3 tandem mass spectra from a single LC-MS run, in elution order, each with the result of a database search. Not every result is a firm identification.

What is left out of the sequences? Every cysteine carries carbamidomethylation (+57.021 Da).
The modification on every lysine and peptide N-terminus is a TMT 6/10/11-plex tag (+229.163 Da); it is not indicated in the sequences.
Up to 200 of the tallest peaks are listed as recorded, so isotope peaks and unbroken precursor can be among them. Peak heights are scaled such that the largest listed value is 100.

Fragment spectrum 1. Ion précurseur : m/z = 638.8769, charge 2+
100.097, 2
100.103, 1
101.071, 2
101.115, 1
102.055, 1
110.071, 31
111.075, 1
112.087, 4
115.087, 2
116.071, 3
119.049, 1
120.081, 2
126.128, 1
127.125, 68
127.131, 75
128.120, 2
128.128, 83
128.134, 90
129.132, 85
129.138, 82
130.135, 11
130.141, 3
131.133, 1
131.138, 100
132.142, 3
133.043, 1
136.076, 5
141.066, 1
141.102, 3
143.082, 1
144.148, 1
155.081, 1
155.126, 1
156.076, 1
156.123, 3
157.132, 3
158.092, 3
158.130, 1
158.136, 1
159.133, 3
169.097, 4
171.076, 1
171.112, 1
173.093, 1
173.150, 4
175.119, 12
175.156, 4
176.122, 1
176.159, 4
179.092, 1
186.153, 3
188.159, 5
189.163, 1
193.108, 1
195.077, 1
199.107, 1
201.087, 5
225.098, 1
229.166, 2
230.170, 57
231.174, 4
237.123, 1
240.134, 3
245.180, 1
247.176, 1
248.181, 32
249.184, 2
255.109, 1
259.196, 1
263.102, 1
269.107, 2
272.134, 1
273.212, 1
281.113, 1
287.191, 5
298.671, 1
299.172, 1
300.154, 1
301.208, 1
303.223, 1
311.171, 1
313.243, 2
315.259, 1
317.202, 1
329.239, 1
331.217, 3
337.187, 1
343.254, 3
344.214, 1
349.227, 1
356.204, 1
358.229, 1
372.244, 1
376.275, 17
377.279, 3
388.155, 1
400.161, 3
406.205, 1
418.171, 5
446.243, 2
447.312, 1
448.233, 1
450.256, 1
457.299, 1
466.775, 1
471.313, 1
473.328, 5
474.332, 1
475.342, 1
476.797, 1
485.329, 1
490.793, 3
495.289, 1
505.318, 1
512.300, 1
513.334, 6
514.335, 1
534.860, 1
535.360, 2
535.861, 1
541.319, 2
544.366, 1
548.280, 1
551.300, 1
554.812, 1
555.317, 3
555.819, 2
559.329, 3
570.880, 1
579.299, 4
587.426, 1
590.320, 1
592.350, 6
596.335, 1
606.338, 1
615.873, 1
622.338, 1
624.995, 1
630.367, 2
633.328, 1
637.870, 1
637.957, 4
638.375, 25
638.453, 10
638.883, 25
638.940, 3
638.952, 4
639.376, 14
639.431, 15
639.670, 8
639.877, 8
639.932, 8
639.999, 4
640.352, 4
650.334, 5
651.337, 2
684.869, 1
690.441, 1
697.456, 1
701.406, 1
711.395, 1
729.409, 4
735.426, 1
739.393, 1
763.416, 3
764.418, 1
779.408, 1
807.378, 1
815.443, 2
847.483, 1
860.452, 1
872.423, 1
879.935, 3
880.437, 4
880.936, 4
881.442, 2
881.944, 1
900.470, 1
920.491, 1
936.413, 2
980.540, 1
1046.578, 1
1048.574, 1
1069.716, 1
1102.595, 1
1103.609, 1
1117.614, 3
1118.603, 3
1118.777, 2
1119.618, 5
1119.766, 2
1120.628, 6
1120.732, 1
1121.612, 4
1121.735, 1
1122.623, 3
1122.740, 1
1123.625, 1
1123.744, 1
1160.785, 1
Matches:
- GYEAIHK isolated at M+1: low
Peak assignments:
* 102.055 = immonium E
* 110.071 = immonium H
* 111.075 = immonium H+i
* 126.128 = reporter ion
* 127.125 = reporter ion
* 127.131 = reporter ion
* 128.128 = reporter ion
* 128.134 = reporter ion
* 129.132 = reporter ion
* 129.138 = reporter ion
* 130.135 = reporter ion
* 130.141 = reporter ion
* 131.133 = reporter ion
* 131.138 = reporter ion
* 132.142 = reporter ion+i
* 136.076 = immonium Y
* 230.170 = tag ion
* 231.174 = tag ion+i
* 259.196 = a1
* 287.191 = b1
* 349.227 = y4(2+)
* 376.275 = y1
* 377.279 = y1+i
* 450.256 = b2
* 495.289 = y6(2+)
* 513.334 = y2
* 514.335 = y2+i
* 551.300 = a3
* 579.299 = b3
* 622.338 = a4
* 638.375 = prec(2+)
* 650.334 = b4
* 651.337 = b4+i
* 697.456 = y4
* 735.426 = a5
* 763.416 = b5
* 764.418 = b5+i
* 900.470 = b6

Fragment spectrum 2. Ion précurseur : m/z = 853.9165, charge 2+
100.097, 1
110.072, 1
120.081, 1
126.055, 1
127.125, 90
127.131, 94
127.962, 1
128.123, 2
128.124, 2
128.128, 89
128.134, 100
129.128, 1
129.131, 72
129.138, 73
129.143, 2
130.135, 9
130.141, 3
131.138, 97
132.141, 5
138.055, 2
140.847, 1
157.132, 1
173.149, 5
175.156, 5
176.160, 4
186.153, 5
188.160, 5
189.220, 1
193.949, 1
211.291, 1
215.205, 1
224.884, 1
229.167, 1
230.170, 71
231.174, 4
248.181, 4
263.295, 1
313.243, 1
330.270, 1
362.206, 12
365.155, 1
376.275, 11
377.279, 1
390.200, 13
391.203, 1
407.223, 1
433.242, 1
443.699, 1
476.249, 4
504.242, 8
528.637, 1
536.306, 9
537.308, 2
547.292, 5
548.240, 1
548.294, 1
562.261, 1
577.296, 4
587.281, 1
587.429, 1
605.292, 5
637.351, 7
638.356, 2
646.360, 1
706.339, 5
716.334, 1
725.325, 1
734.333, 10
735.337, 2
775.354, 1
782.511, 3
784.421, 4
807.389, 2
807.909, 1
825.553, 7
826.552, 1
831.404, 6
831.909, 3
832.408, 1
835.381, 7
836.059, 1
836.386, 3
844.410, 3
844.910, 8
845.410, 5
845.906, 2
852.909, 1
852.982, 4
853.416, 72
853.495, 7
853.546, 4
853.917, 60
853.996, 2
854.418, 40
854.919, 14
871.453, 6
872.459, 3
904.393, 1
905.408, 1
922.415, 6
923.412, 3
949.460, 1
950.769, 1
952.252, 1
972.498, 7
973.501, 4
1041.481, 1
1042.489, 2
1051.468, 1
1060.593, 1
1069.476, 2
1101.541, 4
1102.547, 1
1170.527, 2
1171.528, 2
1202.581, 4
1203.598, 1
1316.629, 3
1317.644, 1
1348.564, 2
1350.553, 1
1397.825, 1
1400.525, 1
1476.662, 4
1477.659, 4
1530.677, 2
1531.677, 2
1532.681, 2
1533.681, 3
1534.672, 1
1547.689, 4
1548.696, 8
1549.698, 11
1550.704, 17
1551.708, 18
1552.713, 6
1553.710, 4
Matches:
- CNTETSFTCK isolated at M+1: very high
Calculated monoisotopic mass: 1704.8217 Da
Share of listed intensity explained: 84%
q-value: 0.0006
From protein: Hepatocyte growth factor (LOC100702671, A0A669CCA6)
Peak assignments:
* 120.081 = immonium F
* 127.125 = reporter ion
* 127.131 = reporter ion
* 128.123 = reporter ion
* 128.124 = reporter ion
* 128.128 = reporter ion
* 128.134 = reporter ion
* 129.128 = reporter ion
* 129.131 = reporter ion
* 129.138 = reporter ion
* 129.143 = reporter ion
* 130.135 = reporter ion
* 130.141 = reporter ion
* 131.138 = reporter ion
* 132.141 = reporter ion+i
* 230.170 = tag ion
* 231.174 = tag ion+i
* 362.206 = a1
* 376.275 = y1
* 377.279 = y1+i
* 390.200 = b1
* 391.203 = b1+i
* 476.249 = a2
* 504.242 = b2
* 536.306 = y2
* 537.308 = y2+i
* 577.296 = a3
* 587.281 = b3-18
* 605.292 = b3
* 637.351 = y3
* 638.356 = y3+i
* 706.339 = a4
* 734.333 = b4
* 735.337 = b4+i
* 784.421 = y4
* 807.389 = a5
* 835.381 = b5
* 836.386 = b5+i
* 844.410 = prec-18(2+)
* 844.910 = prec-17(2+)
* 845.410 = prec-17(2+)+i
* 845.906 = prec-17(2+)+2i
* 853.416 = prec(2+)
* 853.917 = prec(2+)+i
* 854.418 = prec(2+)+2i
* 854.919 = prec(2+)+3i
* 871.453 = y5
* 872.459 = y5+i
* 904.393 = b6-18
* 922.415 = b6
* 923.412 = b6+i
* 972.498 = y6
* 973.501 = y6+i
* 1041.481 = a7
* 1042.489 = a7+i
* 1051.468 = b7-18
* 1069.476 = b7
* 1101.541 = y7
* 1102.547 = y7+i
* 1170.527 = b8
* 1171.528 = b8+i
* 1202.581 = y8
* 1316.629 = y9

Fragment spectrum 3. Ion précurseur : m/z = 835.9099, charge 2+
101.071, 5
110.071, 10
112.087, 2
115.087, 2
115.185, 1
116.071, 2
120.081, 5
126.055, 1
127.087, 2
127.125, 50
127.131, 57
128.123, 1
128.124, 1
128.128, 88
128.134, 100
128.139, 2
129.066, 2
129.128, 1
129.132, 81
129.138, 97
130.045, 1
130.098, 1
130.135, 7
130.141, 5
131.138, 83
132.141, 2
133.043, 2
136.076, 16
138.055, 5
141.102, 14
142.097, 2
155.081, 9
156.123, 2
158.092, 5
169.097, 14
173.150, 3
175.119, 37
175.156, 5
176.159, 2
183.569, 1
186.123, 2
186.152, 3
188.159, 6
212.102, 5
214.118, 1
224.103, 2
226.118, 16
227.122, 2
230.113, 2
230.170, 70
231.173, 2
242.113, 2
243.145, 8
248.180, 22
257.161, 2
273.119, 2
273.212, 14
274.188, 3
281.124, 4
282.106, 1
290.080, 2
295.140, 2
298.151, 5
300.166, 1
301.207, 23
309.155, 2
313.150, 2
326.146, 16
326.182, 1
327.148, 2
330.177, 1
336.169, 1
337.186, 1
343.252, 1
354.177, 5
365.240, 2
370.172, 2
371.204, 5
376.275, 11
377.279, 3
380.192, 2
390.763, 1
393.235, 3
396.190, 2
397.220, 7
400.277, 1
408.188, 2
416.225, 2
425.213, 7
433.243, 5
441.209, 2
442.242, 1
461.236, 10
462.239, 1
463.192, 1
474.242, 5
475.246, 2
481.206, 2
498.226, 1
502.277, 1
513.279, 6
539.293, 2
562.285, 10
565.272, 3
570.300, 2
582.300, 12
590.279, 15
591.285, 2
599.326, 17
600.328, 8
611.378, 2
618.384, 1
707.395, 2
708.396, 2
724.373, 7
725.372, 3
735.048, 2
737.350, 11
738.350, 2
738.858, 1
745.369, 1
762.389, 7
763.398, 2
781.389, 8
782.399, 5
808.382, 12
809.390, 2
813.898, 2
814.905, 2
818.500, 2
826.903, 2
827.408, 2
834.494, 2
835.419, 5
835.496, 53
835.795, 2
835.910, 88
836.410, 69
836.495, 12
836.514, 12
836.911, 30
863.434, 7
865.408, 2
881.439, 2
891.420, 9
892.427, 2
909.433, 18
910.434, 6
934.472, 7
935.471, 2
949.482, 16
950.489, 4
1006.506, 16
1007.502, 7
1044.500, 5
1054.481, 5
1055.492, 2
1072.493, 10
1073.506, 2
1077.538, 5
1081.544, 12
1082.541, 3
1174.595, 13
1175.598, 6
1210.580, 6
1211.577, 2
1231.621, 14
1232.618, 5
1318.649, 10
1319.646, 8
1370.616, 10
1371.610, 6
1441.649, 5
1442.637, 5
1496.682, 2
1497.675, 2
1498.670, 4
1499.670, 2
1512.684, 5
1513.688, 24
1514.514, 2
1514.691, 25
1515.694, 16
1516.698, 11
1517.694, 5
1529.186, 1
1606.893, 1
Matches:
- ACEFATYPGGNVR: very high
Calculated monoisotopic mass: 1669.8085 Da
Share of listed intensity explained: 68%
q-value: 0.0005
From protein: Si:ch73-22o12.1 (si:ch73-22o12.1, I3K5Q3)
Peak assignments:
* 112.087 = immonium R-17
* 120.081 = immonium F
* 127.125 = reporter ion
* 127.131 = reporter ion
* 128.123 = reporter ion
* 128.124 = reporter ion
* 128.128 = reporter ion
* 128.134 = reporter ion
* 128.139 = reporter ion
* 129.128 = reporter ion
* 129.132 = reporter ion
* 129.138 = reporter ion
* 130.135 = reporter ion
* 130.141 = reporter ion
* 131.138 = reporter ion
* 132.141 = reporter ion+i
* 133.043 = immonium C(cam)
* 136.076 = immonium Y
* 158.092 = y1-17
* 175.119 = y1
* 212.102 = internal PGG
* 230.170 = tag ion
* 231.173 = tag ion+i
* 257.161 = y2-17
* 273.212 = a1
* 274.188 = y2
* 300.166 = y6(2+)
* 301.207 = b1
* 326.146 = internal PGGN
* 327.148 = internal PGGN+i
* 371.204 = y3-17
* 425.213 = internal PGGNV
* 433.243 = a2
* 461.236 = b2
* 462.239 = b2+i
* 502.277 = y5
* 562.285 = a3
* 582.300 = y6-17
* 590.279 = b3
* 591.285 = b3+i
* 599.326 = y6
* 600.328 = y6+i
* 737.350 = b4
* 738.350 = b4+i
* 745.369 = y7-17
* 762.389 = y7
* 763.398 = y7+i
* 808.382 = b5
* 809.390 = b5+i
* 826.903 = prec-18(2+)
* 827.408 = prec-18(2+)+i
* 835.910 = prec(2+)
* 836.410 = prec(2+)+i
* 836.911 = prec(2+)+2i
* 863.434 = y8
* 881.439 = a6
* 891.420 = b6-18
* 892.427 = b6-18+i
* 909.433 = b6
* 910.434 = b6+i
* 934.472 = y9
* 935.471 = y9+i
* 1044.500 = a7
* 1054.481 = b7-18
* 1055.492 = b7-18+i
* 1072.493 = b7
* 1081.544 = y10
* 1082.541 = y10+i
* 1210.580 = y11
* 1211.577 = y11+i
* 1370.616 = y12
* 1371.610 = y12+i
* 1496.682 = b12
* 1497.675 = b12+i

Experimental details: This sample is of Oreochromis niloticus niloticus origin. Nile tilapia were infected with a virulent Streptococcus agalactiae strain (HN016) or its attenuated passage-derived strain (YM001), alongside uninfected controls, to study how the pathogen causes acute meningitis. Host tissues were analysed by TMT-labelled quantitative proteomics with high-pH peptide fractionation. Conditions of this sample: fraction: 10. Digestion enzyme: trypsin. These are HCD spectra acquired on Q Exactive.